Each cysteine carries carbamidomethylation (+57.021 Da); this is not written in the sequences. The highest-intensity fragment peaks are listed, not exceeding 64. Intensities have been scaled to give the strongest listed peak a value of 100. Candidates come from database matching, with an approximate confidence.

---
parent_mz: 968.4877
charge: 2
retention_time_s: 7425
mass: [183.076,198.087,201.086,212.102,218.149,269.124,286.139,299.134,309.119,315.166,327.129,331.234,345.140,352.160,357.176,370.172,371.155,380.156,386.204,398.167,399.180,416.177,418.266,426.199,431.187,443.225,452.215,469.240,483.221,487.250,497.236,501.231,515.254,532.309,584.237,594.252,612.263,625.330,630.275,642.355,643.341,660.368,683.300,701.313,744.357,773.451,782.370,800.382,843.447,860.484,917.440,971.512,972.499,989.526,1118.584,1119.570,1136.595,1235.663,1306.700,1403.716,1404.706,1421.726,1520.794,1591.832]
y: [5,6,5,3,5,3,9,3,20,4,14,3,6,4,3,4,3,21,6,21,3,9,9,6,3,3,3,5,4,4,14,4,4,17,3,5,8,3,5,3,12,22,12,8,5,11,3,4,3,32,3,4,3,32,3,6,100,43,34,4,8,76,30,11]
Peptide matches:
  EAGSAVDAVFESIQNSLAK	99%
PTMs: none
Formula: C83H134N22O31
Calculated monoisotopic mass: 1934.9585 Da
Precursor mass error: +1.2 ppm
Intensity explained: 83%
Cleavages seen: 15 of 18
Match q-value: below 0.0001
Protein's organism: Staphylococcus aureus
Observed mass: 1934.961 Da
Peaks accounted for: 183.076: b2-H2O | 201.086: b2 | 218.149: y2 | 286.139: internal AVD | 315.166: internal NSL | 327.129: b4-H2O | 331.234: y3 | 345.140: b4 | 357.176: internal AVDA | 386.204: internal NSLA | 398.167: b5-H2O | 416.177: b5 | 418.266: y4 | 443.225: internal SIQN | 497.236: b6-H2O | 532.309: y5 | 612.263: b7-H2O | 630.275: b7 | 642.355: y6-H2O | 643.341: y6-NH3 | 660.368: y6 | 683.300: b8-H2O | 701.313: b8 | 773.451: y7 | 782.370: b9-H2O | 800.382: b9 | 860.484: y8 | 971.512: y9-H2O | 972.499: y9-NH3 | 989.526: y9 | 1118.584: y10-H2O | 1119.570: y10-NH3 | 1136.595: y10 | 1235.663: y11 | 1306.700: y12 | 1403.716: y13-H2O | 1404.706: y13-NH3 | 1421.726: y13 | 1520.794: y14 | 1591.832: y15

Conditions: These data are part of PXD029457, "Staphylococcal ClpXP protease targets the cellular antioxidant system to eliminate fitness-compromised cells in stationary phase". Taxonomy: Staphylococcus aureus. The digestion used trypsin. These spectra were measured on Orbitrap Fusion Lumos.